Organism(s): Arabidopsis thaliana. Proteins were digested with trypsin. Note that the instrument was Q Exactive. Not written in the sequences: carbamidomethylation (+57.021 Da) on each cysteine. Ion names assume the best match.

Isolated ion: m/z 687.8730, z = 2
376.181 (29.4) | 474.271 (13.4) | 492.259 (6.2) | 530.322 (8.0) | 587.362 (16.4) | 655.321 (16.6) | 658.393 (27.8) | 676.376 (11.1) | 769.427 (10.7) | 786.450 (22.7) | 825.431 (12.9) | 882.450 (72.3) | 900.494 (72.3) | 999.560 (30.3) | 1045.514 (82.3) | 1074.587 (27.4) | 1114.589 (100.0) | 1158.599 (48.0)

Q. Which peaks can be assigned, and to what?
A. 474.271 is y4, 587.362 is y5 +I, 658.393 is y6 +A, 786.450 is y7 +Q, 900.494 is y8 +N, 999.560 is y9 +V, 1114.589 is y10 +D, 769.427 is y7-NH3

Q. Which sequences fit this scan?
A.
1. FLDVNQAIEVAR | 0.99

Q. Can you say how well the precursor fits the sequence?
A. The calculated m/z is 687.8724, so the error is +0.8 ppm.